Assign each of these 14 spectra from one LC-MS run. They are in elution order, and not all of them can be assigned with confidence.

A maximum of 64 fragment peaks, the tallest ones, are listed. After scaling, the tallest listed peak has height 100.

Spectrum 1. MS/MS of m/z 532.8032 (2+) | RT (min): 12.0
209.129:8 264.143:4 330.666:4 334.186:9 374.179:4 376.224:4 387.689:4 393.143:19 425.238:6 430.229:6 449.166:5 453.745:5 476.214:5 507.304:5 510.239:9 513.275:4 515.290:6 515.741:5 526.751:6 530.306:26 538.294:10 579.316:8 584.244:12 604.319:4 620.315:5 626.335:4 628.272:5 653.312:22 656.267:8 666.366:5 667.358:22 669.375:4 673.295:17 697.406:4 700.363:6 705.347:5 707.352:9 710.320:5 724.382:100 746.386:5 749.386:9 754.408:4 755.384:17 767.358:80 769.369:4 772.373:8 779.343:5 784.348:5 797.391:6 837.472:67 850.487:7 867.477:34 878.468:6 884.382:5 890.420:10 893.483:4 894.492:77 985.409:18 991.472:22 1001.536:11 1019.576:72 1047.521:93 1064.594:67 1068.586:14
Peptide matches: not identified

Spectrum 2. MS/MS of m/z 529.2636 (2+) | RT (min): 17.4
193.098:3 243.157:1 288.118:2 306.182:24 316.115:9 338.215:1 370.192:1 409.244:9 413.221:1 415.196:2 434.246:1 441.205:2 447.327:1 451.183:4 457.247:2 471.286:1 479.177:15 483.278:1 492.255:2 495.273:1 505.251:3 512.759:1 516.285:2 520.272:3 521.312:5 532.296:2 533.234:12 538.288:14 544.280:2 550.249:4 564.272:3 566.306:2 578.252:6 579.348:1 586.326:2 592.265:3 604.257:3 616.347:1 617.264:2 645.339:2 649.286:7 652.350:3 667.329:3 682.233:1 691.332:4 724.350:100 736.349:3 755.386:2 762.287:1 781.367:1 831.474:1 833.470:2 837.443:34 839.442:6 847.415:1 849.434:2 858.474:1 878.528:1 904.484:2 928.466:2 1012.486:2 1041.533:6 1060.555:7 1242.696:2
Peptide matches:
#1 [Carbamidomethyl]-YLGEEYVK (0.30)
#2 anything else (0.70)
Assignments: y_6 at 724.350 | y_7 at 837.443 | a_2 at 306.182 | int. GEEY at 479.177 | y_4 at 538.288 | int. GEE at 316.115 | y_3 at 409.244 | b_5 at 649.286 | y_4-H2O at 520.272 | a_1 at 193.098 | y_5 at 667.329

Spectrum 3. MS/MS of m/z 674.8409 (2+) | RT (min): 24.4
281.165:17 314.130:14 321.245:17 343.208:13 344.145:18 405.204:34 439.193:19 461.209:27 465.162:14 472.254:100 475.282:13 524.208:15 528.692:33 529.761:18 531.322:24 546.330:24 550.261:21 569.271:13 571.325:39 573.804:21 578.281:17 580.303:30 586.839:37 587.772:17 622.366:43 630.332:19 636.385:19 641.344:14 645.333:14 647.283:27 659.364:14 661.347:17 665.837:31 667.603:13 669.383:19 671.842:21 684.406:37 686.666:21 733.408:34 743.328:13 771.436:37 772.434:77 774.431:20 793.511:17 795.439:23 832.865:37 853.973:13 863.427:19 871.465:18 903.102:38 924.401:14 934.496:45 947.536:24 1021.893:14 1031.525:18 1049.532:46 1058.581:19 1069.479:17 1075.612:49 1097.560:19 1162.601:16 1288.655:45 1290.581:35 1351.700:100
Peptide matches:
#1 ADIDYSLVEAPR (0.99)
Calculated monoisotopic mass: 1347.6670 Da
Share of listed intensity explained: 23%
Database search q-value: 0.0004
Termini: one end was not made by the enzyme
Assignments: y_4 at 472.254 | y_9 at 1049.532 | y_8 at 934.496 | y_5 at 571.325 | y_6 at 684.406 | y_7 at 771.436 | prec-H2O^2 at 665.837 | int. DID at 344.145 | y_9-H2O at 1031.525 | y_10 at 1162.601 | y_3 at 343.208

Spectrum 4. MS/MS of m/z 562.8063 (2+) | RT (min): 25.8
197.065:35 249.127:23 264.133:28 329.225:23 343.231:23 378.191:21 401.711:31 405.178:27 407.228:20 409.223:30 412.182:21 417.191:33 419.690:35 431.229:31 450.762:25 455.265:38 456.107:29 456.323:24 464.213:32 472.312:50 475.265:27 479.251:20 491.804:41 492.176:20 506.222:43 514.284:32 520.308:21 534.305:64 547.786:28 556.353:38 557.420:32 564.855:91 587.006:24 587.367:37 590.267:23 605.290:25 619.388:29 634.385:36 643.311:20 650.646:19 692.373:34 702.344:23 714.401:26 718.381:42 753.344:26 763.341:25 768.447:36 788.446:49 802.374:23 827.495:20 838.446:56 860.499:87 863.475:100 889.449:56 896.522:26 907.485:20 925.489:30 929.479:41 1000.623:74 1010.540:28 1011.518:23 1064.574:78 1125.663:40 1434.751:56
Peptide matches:
#1 LSSW[Dioxidation]VLLM[Oxidation]K (0.30)
#2 anything else (0.70)
Assignments: b_4 at 506.222 | b_6 at 718.381 | y_5 at 619.388 | b_5 at 605.290 | y_3-CH4SO at 343.231 | y_8 at 1011.518 | y_4 at 520.308 | y_3 at 407.228

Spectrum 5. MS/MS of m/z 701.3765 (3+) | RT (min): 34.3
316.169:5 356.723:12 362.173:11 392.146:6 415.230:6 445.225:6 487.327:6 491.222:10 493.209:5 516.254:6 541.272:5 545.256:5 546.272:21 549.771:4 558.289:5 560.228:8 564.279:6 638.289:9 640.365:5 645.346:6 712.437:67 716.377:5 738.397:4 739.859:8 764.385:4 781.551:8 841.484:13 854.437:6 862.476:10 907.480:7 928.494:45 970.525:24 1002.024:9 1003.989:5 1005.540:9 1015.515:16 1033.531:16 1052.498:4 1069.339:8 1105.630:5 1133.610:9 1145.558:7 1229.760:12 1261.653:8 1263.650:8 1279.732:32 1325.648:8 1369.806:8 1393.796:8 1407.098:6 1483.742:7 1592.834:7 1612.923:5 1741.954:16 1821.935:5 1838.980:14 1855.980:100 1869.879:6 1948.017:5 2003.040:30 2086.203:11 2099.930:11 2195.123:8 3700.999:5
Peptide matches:
#1 VFDEFK[Carbamidomethyl]PLVEEPQNLIK (0.85)
#2 anything else (0.15)
Calculated monoisotopic mass: 2101.1096 Da
Share of listed intensity explained: 60%
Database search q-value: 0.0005
Assignments: y_15 at 1855.980 | y_6 at 712.437 | y_15^2 at 928.494 | y_11 at 1279.732 | y_16 at 2003.040 | y_8 at 970.525 | b_8-H2O at 1015.515 | b_8 at 1033.531 | y_15-NH3 at 1838.980 | y_7 at 841.484 | y_6^2 at 356.723 | b_3 at 362.173 | b_4 at 491.222 | y_14-NH3^2 at 862.476 | b_5 at 638.289 | a_8 at 1005.540 | y_16^2 at 1002.024 | b_10 at 1261.653 | y_4 at 487.327 | int. FDE at 392.146 | b_9-NH3^2 at 558.289 | y_11^2 at 640.365

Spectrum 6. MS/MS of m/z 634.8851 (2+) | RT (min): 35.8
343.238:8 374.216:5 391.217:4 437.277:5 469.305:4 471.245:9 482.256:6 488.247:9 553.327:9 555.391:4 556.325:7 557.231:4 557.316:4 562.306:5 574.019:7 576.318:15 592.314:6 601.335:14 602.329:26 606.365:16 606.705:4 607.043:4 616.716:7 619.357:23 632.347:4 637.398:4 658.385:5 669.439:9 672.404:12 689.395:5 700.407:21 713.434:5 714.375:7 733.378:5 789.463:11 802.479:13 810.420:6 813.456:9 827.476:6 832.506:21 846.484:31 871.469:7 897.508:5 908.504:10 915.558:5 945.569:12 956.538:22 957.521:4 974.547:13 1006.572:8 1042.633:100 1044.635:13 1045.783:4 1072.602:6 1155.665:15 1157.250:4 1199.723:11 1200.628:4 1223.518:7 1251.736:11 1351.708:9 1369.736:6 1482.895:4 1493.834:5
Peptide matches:
#1 [Delta:H(2)C(2)]-LSPIYNLVPVK (0.85)
#2 anything else (0.15)
Calculated monoisotopic mass: 1267.7540 Da
Share of listed intensity explained: 34%
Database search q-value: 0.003
Assignments: y_9 at 1042.633 | int. PIYNLV at 700.407 | y_7 at 832.506 | int. PIYNL at 601.335 | y_8 at 945.569 | y_6 at 669.439 | b_9-NH3 at 1006.572 | y_3 at 343.238 | y_10-H2O^2 at 556.325 | b_6 at 714.375 | b_7 at 827.476 | b_4 at 437.277 | y_5 at 555.391

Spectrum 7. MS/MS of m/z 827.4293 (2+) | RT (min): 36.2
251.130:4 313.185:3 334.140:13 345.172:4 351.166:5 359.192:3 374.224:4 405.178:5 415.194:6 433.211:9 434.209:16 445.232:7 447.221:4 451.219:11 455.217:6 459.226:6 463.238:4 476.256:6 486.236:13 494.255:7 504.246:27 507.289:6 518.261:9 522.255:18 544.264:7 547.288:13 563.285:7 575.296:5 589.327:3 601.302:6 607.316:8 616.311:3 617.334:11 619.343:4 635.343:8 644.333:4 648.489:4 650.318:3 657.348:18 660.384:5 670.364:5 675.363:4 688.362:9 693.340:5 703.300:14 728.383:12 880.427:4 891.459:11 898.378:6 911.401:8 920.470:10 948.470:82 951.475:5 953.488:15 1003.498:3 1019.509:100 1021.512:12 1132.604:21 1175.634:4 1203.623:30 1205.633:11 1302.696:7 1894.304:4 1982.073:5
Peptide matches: unassigned

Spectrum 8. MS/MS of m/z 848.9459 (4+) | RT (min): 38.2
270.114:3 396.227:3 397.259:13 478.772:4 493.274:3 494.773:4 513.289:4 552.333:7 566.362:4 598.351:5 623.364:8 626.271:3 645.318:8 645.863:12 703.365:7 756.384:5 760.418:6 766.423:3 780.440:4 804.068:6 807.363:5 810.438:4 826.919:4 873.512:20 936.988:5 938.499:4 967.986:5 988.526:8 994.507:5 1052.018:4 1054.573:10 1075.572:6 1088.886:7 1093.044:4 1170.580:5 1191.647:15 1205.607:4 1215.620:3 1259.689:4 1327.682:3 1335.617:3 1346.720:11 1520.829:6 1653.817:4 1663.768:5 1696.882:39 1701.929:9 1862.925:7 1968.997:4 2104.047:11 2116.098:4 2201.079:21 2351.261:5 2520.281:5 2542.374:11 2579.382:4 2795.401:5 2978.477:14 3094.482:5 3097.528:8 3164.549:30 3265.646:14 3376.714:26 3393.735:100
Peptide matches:
#1 KVADALTNAVAHVDDMPN[Ammonia-loss]ALSALSDLHAH[Oxidation]KLR (0.30)
#2 KVADALTNAVAHVDDMPN[Ammonia-loss]ALSALSDLH[Oxidation]AHKLR (0.10)
#3 anything else (0.60)
Assignments for the first candidate: prec^2 at 1696.882 | y_7-NH3 at 873.512 | b_12 at 1191.647 | b_13^2 at 645.863 | y_12-NH3 at 1346.720 | b_11 at 1054.573 | y_5-NH3 at 623.364 | y_8-NH3 at 988.526 | b_14^2 at 703.365 | y_4-NH3 at 552.333 | y_31^3 at 1088.886 | y_9-NH3 at 1075.572 | y_6-NH3 at 760.418 | y_22^3 at 804.068 | y_18^2 at 994.507 | y_29 at 3094.482 | y_17^2 at 936.988 | y_26 at 2795.401 | b_6 at 598.351 | y_22^2 at 1205.607 | y_8-NH3^2 at 494.773 | y_11-NH3 at 1259.689 | y_19^2 at 1052.018 | y_20-NH3^2 at 1093.044 | b_4-H2O at 396.227

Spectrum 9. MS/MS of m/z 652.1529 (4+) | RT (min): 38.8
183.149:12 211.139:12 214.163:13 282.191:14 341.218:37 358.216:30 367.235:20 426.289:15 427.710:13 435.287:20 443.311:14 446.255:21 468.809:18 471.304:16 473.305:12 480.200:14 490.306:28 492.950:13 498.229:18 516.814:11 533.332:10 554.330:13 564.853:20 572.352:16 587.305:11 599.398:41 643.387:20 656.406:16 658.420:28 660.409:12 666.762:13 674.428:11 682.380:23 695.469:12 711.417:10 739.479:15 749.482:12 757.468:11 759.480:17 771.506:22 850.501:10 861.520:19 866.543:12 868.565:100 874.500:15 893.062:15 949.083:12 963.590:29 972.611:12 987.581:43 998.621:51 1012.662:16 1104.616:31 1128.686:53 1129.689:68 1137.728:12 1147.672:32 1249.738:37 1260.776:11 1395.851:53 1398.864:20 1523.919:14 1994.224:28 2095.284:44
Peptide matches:
#1 LNLVATPLFLKPGIPYPIK[Carbamidomethyl]VQVK (0.90)
Calculated monoisotopic mass: 2604.5771 Da
Share of listed intensity explained: 35%
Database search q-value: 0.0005
Assignments: y_7 at 868.565 | y_9 13C at 1129.689 | y_9 at 1128.686 | y_12 at 1395.851 | y_18 at 2095.284 | b_3 at 341.218 | y_17 at 1994.224 | y_5 at 658.420 | y_6 at 771.506 | y_9^2 at 564.853 | y_13 at 1523.919 | y_16^2 at 949.083 | y_4 at 473.305

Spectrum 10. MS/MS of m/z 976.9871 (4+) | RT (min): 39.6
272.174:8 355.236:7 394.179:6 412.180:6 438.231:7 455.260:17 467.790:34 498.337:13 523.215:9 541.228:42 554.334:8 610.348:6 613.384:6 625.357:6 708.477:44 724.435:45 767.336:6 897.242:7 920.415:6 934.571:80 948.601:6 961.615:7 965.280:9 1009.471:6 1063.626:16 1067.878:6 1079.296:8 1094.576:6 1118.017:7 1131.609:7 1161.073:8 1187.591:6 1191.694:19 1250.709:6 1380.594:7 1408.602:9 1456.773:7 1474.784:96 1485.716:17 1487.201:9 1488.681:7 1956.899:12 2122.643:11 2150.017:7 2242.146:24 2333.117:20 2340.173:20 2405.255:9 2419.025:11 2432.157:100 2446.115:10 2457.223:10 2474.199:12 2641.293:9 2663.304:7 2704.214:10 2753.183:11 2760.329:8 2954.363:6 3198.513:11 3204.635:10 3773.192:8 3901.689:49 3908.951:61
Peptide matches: not identified

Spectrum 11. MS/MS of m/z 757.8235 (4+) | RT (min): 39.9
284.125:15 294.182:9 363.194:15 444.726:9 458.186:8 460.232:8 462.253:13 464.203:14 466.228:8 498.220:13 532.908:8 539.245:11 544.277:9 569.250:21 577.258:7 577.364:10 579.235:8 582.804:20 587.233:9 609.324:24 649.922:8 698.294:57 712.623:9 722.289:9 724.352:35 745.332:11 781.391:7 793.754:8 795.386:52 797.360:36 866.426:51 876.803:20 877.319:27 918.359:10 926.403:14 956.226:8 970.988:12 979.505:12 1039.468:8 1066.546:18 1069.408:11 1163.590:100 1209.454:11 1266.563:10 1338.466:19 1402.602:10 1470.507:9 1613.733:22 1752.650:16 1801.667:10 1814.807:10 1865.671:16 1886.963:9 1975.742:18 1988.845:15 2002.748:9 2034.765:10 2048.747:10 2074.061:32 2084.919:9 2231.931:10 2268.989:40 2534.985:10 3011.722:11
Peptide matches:
#1 SHC[Carbamidomethyl]IAEVENDEM[Oxidation]PADLPSLAADFVESK plus a calcium ion in place of two protons (+37.947 Da), site not determined (0.70)
#2 SHC[Carbamidomethyl]IAEVENDEMP[Oxidation]ADLPSLAADFVESK and a calcium ion in place of two protons (+37.947 Da), position not fixed by the fragments (0.20)
Assignments for the first candidate: y_11 at 1163.590 | b_6 at 698.294 | y_7 at 795.386 | y_8 at 866.426 | b_7 at 797.360 | y_6 at 724.352 | y_5 at 609.324 | b_5 at 569.250 | b_15^2 at 876.803 | y_10 at 1066.546 | b_16 at 1865.671 | int. PAD at 284.125 | y_18 at 1988.845 | y_3 at 363.194 | b_8 at 926.403 | b_4 at 498.220 | y_4 at 462.253 | y_9 at 979.505 | y_20 at 2231.931 | y_25^2 at 1402.602

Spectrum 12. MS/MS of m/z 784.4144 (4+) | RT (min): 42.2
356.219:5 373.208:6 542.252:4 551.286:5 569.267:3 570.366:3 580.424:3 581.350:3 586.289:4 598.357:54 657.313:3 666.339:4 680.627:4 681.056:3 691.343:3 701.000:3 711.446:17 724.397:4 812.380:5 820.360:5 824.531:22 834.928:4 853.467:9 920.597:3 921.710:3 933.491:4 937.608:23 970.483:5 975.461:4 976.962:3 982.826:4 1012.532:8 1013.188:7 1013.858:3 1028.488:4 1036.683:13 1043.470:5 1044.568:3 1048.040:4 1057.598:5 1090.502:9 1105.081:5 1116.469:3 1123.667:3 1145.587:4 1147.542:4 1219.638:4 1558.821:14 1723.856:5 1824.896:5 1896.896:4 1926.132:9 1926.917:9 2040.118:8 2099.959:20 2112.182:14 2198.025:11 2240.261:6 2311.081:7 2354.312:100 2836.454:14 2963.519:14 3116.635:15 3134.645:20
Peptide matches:
#1 VAEGTQVLELPFKGDDITM[Oxidation]VLILPKPEK with a calcium ion in place of two protons (+37.947 Da); the site is not settled (0.25)
#2 VAEGTQVLELP[Oxidation]FKGDDITMVLILPKPEK plus a calcium ion in place of two protons (+37.947 Da), site not determined (0.10)
#3 anything else (0.65)
Assignments for the first candidate: y_5 at 598.357 | y_8 at 937.608 | y_7 at 824.531 | prec at 3134.645 | y_6 at 711.446 | y_9 at 1036.683 | b_20 at 2198.025 | b_20-H2O^2 at 1090.502 | y_27^3 at 1012.532 | b_21 at 2311.081 | y_3 at 373.208 | y_6^2 at 356.219 | y_18^2 at 1048.040 | b_6 at 586.289 | b_21-NH3^2 at 1147.542 | y_8-NH3 at 920.597 | b_6-NH3 at 569.267

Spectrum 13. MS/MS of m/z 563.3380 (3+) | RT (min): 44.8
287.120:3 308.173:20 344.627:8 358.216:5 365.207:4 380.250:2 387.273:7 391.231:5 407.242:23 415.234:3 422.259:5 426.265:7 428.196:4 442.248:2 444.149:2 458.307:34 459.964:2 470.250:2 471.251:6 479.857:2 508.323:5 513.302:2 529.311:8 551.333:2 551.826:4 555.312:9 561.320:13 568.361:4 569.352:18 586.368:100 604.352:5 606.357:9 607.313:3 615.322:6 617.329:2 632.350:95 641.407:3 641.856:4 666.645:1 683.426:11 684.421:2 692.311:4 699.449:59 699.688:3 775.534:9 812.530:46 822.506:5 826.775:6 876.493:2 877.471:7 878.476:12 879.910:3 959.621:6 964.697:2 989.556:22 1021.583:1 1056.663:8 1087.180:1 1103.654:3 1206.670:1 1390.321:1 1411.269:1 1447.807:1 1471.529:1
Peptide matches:
#1 [Carbamidomethyl]-HLVPGAPFLLQALVR (0.45)
#2 H[Carbamidomethyl]LVPGAPFLLQALVR (0.25)
#3 anything else (0.30)
Assignments for the first candidate: y_5 at 586.368 | b_6 at 632.350 | y_6 at 699.449 | y_7 at 812.530 | y_4 at 458.307 | b_3 at 407.242 | b_9 at 989.556 | b_2 at 308.173 | b_5 at 561.320 | y_9 at 1056.663 | y_3 at 387.273 | y_8 at 959.621 | int. PFL at 358.216 | b_10^2 at 551.826 | b_7^2 at 365.207

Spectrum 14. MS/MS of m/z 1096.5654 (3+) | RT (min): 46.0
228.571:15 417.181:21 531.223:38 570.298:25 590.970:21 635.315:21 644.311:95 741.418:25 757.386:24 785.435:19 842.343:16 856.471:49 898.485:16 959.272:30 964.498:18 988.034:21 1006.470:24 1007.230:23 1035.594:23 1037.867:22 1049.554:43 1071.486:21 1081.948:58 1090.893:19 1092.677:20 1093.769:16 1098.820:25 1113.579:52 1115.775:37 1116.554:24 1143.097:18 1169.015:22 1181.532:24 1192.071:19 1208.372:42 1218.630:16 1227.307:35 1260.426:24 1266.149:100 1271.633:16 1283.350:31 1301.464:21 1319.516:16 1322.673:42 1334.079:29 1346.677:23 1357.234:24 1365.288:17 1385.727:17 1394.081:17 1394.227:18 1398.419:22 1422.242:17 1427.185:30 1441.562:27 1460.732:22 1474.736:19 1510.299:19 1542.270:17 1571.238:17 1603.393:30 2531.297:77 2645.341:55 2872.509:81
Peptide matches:
#1 [Delta:H(2)C(2)]-DQFNLIVFSTEATQWRPSLVPASAENVNK (0.35)
#2 anything else (0.65)
Assignments: y_23^2 at 1266.149 | b_5 at 644.311 | y_23 at 2531.297 | b_7 at 856.471 | y_28^3 at 1049.554 | y_24^2 at 1322.673 | b_4 at 531.223 | y_14^2 at 741.418 | b_6 at 757.386 | b_3 at 417.181 | b_13-H2O at 1474.736 | prec-NH3^3 at 1090.893 | y_21^2 at 1143.097 | y_16^2 at 898.485

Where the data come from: Sample origin: Homo sapiens. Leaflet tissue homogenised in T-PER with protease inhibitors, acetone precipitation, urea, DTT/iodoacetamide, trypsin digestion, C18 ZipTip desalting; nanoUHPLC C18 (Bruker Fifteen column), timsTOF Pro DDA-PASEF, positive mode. Digestion enzyme: trypsin.